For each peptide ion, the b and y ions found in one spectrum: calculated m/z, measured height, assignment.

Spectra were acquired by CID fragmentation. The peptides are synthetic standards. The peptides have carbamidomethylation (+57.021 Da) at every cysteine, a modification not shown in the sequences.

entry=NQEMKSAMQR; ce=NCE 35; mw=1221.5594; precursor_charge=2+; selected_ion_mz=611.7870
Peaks
mass: 175.119; intensity: 24; id: y1
mass: 243.109; intensity: 242; id: b2
mass: 303.178; intensity: 79; id: y2
mass: 316.147; intensity: 3; id: b5^2+
mass: 359.663; intensity: 7; id: b6^2+
mass: 360.695; intensity: 23; id: y6^2+
mass: 372.151; intensity: 373; id: b3
mass: 395.182; intensity: 7; id: b7^2+
mass: 426.215; intensity: 44; id: y7^2+
mass: 434.218; intensity: 128; id: y3
mass: 460.702; intensity: 10; id: b8^2+
mass: 490.736; intensity: 103; id: y8^2+
mass: 503.192; intensity: 155; id: b4
mass: 505.255; intensity: 269; id: y4
mass: 524.731; intensity: 16; id: b9^2+
mass: 554.766; intensity: 143; id: y9^2+
mass: 592.287; intensity: 999; id: y5
mass: 631.287; intensity: 34; id: b5
mass: 718.319; intensity: 79; id: b6
mass: 720.382; intensity: 548; id: y6
mass: 789.356; intensity: 51; id: b7
mass: 851.423; intensity: 615; id: y7
mass: 920.396; intensity: 40; id: b8
mass: 980.465; intensity: 543; id: y8
mass: 1048.455; intensity: 55; id: b9
mass: 1108.524; intensity: 4; id: y9
$$$$

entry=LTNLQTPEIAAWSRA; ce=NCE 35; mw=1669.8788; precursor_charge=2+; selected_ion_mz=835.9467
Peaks
mass: 246.156; intensity: 7; id: y2
mass: 329.182; intensity: 75; id: b3
mass: 333.188; intensity: 115; id: y3
mass: 387.716; intensity: 1; id: y7^2+
mass: 442.266; intensity: 116; id: b4
mass: 452.238; intensity: 2; id: y8^2+
mass: 500.764; intensity: 1; id: y9^2+
mass: 519.267; intensity: 206; id: y4
mass: 551.288; intensity: 4; id: y10^2+
mass: 570.325; intensity: 123; id: b5
mass: 590.305; intensity: 174; id: y5
mass: 615.317; intensity: 9; id: y11^2+
mass: 661.342; intensity: 223; id: y6
mass: 671.372; intensity: 198; id: b6
mass: 728.881; intensity: 86; id: y13^2+
mass: 768.425; intensity: 12; id: b7
mass: 774.426; intensity: 68; id: y7
mass: 779.405; intensity: 24; id: y14^2+
mass: 897.468; intensity: 20; id: b8
mass: 903.468; intensity: 20; id: y8
mass: 1000.521; intensity: 999; id: y9
mass: 1010.552; intensity: 71; id: b9
mass: 1081.589; intensity: 67; id: b10
mass: 1101.569; intensity: 672; id: y10
mass: 1152.626; intensity: 87; id: b11
mass: 1229.627; intensity: 305; id: y11
mass: 1338.705; intensity: 78; id: b12
mass: 1342.711; intensity: 49; id: y12
mass: 1425.737; intensity: 11; id: b13
mass: 1456.754; intensity: 7; id: y13
mass: 1557.802; intensity: 1; id: y14
$$$$

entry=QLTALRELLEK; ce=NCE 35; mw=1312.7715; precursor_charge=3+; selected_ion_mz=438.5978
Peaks
mass: 147.113; intensity: 43; id: y1
mass: 195.123; intensity: 2; id: y3^2+
mass: 242.150; intensity: 78; id: b2
mass: 251.665; intensity: 7; id: y4^2+
mass: 276.155; intensity: 32; id: y2
mass: 316.187; intensity: 2; id: y5^2+
mass: 342.214; intensity: 16; id: b6^2+
mass: 343.198; intensity: 43; id: b3
mass: 389.239; intensity: 195; id: y3
mass: 394.237; intensity: 605; id: y6^2+
mass: 406.735; intensity: 5; id: b7^2+
mass: 414.235; intensity: 19; id: b4
mass: 450.779; intensity: 782; id: y7^2+
mass: 463.277; intensity: 1; id: b8^2+
mass: 486.298; intensity: 619; id: y8^2+
mass: 502.324; intensity: 57; id: y4
mass: 519.819; intensity: 6; id: b9^2+
mass: 527.319; intensity: 12; id: b5
mass: 536.822; intensity: 999; id: y9^2+
mass: 584.340; intensity: 49; id: b10^2+
mass: 593.364; intensity: 63; id: y10^2+
mass: 631.366; intensity: 53; id: y5
mass: 1038.631; intensity: 1; id: b9
$$$$

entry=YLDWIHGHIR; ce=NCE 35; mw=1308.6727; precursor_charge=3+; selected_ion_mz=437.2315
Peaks
mass: 175.119; intensity: 4; id: y1
mass: 213.135; intensity: 3; id: y3^2+
mass: 241.645; intensity: 2; id: y4^2+
mass: 277.155; intensity: 72; id: b2
mass: 288.203; intensity: 5; id: y2
mass: 310.175; intensity: 23; id: y5^2+
mass: 366.717; intensity: 31; id: y6^2+
mass: 392.182; intensity: 15; id: b3
mass: 414.706; intensity: 12; id: b6^2+
mass: 443.216; intensity: 1; id: b7^2+
mass: 459.756; intensity: 70; id: y7^2+
mass: 482.283; intensity: 24; id: y4
mass: 511.746; intensity: 1; id: b8^2+
mass: 517.270; intensity: 999; id: y8^2+
mass: 568.288; intensity: 1; id: b9^2+
mass: 573.812; intensity: 122; id: y9^2+
mass: 578.261; intensity: 3; id: b4
mass: 619.342; intensity: 20; id: y5
mass: 691.345; intensity: 2; id: b5
mass: 732.426; intensity: 4; id: y6
mass: 828.404; intensity: 1; id: b6
mass: 885.425; intensity: 1; id: b7
mass: 918.506; intensity: 1; id: y7
mass: 1022.484; intensity: 1; id: b8
$$$$

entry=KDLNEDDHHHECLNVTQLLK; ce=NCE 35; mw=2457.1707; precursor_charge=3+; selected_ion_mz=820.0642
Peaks
mass: 244.129; intensity: 52; id: b2
mass: 260.197; intensity: 102; id: y2
mass: 300.653; intensity: 17; id: b5^2+
mass: 351.231; intensity: 18; id: y6^2+
mass: 357.213; intensity: 101; id: b3
mass: 358.167; intensity: 39; id: b6^2+
mass: 373.281; intensity: 108; id: y3
mass: 408.253; intensity: 82; id: y7^2+
mass: 464.795; intensity: 53; id: y8^2+
mass: 471.256; intensity: 87; id: b4
mass: 484.209; intensity: 97; id: b8^2+
mass: 501.340; intensity: 101; id: y4
mass: 544.810; intensity: 141; id: y9^2+
mass: 552.739; intensity: 48; id: b9^2+
mass: 600.299; intensity: 137; id: b5
mass: 602.387; intensity: 308; id: y5
mass: 609.332; intensity: 119; id: y10^2+
mass: 621.268; intensity: 299; id: b10^2+
mass: 677.861; intensity: 714; id: y11^2+
mass: 685.790; intensity: 351; id: b11^2+
mass: 701.456; intensity: 186; id: y6
mass: 715.326; intensity: 322; id: b6
mass: 746.390; intensity: 830; id: y12^2+
mass: 765.805; intensity: 394; id: b12^2+
mass: 814.920; intensity: 9; id: y13^2+
mass: 830.353; intensity: 416; id: b7
mass: 872.433; intensity: 504; id: y14^2+
mass: 879.368; intensity: 158; id: b14^2+
mass: 928.583; intensity: 462; id: y8
mass: 928.903; intensity: 462; id: b15^2+
mass: 929.947; intensity: 105; id: y15^2+
mass: 967.412; intensity: 190; id: b8
mass: 979.427; intensity: 104; id: b16^2+
mass: 994.468; intensity: 157; id: y16^2+
mass: 1043.456; intensity: 216; id: b17^2+
mass: 1088.613; intensity: 577; id: y9
mass: 1099.998; intensity: 366; id: b18^2+
mass: 1104.470; intensity: 493; id: b9
mass: 1108.032; intensity: 305; id: y18^2+
mass: 1156.540; intensity: 453; id: b19^2+
mass: 1217.656; intensity: 999; id: y10
mass: 1241.529; intensity: 40; id: b10
mass: 1354.715; intensity: 319; id: y11
mass: 1370.572; intensity: 11; id: b11
mass: 1491.774; intensity: 50; id: y12
mass: 1858.886; intensity: 8; id: y15
$$$$